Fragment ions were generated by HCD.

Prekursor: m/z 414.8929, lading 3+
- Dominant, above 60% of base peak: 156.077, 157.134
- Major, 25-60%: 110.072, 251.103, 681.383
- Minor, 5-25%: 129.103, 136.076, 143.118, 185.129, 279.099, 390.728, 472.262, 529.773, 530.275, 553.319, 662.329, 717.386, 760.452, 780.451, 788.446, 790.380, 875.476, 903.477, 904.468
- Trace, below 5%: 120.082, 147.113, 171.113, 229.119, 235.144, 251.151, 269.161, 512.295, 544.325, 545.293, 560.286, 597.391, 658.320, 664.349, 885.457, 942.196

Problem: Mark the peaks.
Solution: 110.07 is Imm-H, 136.08 is Imm-Y, 156.08 is y1, 157.13 is a2, 185.13 is b2, 229.12 is internal ID, 251.10 is internal DY-CO, 251.15 is y2-H2O, 269.16 is y2, 279.10 is internal DY, 390.73 is y6^2+, 472.26 is y7^2+, 512.30 is internal VQRQ, 529.77 is y8^2+, 530.28 is y8^2+ isotope, 553.32 is y4, 664.35 is y5-NH3, 681.38 is y5, 780.45 is y6

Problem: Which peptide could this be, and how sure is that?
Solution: AIDYVQRQLH
Certainty: firm, 99%

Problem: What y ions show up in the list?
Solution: y1, y2, y4, y5, y6, y7 and y8.